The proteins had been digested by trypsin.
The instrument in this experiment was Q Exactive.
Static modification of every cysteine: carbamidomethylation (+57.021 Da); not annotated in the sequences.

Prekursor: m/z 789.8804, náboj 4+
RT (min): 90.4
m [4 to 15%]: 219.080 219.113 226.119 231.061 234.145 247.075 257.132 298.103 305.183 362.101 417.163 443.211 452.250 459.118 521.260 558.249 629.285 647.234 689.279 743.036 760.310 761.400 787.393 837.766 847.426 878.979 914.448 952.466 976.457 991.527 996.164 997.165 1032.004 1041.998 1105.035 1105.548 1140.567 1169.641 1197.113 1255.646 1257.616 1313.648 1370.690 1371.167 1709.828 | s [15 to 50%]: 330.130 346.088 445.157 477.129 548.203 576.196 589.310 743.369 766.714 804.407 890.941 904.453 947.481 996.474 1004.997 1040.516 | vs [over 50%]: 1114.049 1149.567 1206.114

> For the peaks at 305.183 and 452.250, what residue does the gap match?
Subtraction gives 147.067, which matches the residue mass of phenylalanine (F) (147.068).

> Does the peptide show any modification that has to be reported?
None to report.

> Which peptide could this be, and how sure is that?
AVMDDDVIAFADLSGDRNPIHLSDHFASK (99%)

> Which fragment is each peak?
219.08 = int. MD-CO | 219.11 = int. AF | 231.06 = int. DD | 234.15 = y2 | 247.08 = int. MD | 305.18 = y3 | 330.13 = int. DDV | 346.09 = int. DDD | 362.10 = int. MDD | 443.21 = int. DDVI | 445.16 = int. DDDV | 452.25 = y4 | 477.13 = int. MDDD | 521.26 = y9²⁺ | 589.31 = y5 | 647.23 = b6 | 743.04 = y20³⁺ | 743.37 = y20³⁺ M+1 | 761.40 = y13²⁺ | 766.71 = y21³⁺ | 804.41 = y22³⁺ | 847.43 = y15²⁺ | 890.94 = y16²⁺ | 904.45 = y8 | 947.48 = y17²⁺ | 952.47 = y26³⁺ | 996.47 = y18-NH3²⁺ | 1005.00 = y18²⁺ | 1032.00 = y19-NH3²⁺ | 1040.52 = y19²⁺ | 1105.04 = y20-H2O²⁺ | 1114.05 = y20²⁺ | 1140.57 = y21-H2O²⁺ | 1149.57 = y21²⁺ | 1197.11 = y22-H2O²⁺ | 1206.11 = y22²⁺ | 1255.65 = y23²⁺

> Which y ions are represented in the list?
y2, y3, y4, y5, y8, y9, y13, y15, y16, y17, y18, y19, y20, y21, y22, y23 and y26.